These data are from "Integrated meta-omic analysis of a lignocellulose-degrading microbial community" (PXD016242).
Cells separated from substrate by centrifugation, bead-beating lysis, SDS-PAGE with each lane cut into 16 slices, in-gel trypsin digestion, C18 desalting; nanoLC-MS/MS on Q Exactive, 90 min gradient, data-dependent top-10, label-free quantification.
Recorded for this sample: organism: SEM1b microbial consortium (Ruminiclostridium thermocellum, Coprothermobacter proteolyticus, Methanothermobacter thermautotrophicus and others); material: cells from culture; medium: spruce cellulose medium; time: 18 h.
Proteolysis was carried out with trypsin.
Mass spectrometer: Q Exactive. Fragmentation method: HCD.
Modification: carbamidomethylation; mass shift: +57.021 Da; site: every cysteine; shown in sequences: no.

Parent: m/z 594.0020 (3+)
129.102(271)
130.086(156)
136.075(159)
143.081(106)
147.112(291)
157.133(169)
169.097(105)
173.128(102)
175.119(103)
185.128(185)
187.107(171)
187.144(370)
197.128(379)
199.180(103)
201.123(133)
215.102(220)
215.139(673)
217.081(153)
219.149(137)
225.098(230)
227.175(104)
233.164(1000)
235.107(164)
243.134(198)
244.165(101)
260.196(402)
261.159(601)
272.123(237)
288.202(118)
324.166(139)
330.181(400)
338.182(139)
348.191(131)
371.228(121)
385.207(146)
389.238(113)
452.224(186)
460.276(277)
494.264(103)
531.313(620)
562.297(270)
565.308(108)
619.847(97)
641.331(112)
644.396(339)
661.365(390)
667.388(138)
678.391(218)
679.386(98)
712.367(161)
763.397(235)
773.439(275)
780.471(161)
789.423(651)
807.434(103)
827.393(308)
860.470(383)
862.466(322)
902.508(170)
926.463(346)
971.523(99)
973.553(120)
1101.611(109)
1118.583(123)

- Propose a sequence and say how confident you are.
  ELISHVQISEIAAELK
Posterior probability: 99%

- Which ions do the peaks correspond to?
  147.112 y1
260.196 y2
389.238 y3
460.276 y4
531.313 y5
644.396 y6
773.439 y7
860.470 y8
973.553 y9
1101.611 y10
243.134 b2
807.434 b7
129.102 y1-H2O
130.086 y1-NH3
371.228 y3-H2O
562.297 b5-H2O
661.365 b6-H2O
789.423 b7-H2O
902.508 b8-H2O
1118.583 b10-H2O
215.139 a2
272.123 internal AAE
324.166 internal SHV
338.182 internal ISH
385.207 internal EIAA
452.224 internal SHVQ

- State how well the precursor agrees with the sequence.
  The error is +3.6 ppm, given a calculated m/z of 593.9999.

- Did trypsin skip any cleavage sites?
  Zero missed sites.